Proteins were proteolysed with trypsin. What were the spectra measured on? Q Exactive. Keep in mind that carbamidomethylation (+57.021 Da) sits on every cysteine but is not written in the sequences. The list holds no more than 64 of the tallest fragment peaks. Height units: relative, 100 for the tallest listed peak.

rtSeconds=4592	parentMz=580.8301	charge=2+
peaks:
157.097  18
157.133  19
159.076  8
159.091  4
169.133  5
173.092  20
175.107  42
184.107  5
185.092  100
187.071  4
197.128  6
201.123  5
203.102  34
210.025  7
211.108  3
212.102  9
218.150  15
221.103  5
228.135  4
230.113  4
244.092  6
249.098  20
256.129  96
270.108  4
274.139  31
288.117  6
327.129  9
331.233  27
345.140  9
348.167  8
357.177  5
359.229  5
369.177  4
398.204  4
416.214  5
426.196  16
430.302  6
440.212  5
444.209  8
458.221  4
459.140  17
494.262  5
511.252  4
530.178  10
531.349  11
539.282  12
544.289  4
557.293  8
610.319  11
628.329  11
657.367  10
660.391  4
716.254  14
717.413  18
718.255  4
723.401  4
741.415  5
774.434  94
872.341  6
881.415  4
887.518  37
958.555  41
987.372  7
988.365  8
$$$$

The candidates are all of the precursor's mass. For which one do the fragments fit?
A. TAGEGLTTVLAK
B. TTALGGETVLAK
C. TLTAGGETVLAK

B

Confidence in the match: 0.99
Marked peaks:
y2: 218.150
y3: 331.233
y4: 430.302
y5: 531.349
y6: 660.391
y7: 717.413
y8: 774.434
y9: 887.518
y10: 958.555
b2: 203.102
b3: 274.139
y2-NH3: 201.123
b2-H2O: 185.092
b3-H2O: 256.129
a2: 175.107
GE-CO internal: 159.076
TA internal: 173.092
GE internal: 187.071
LGG internal: 228.135
GGE internal: 244.092
GET-H2O internal: 270.108
GET internal: 288.117
GGET internal: 345.140
LGGE internal: 357.177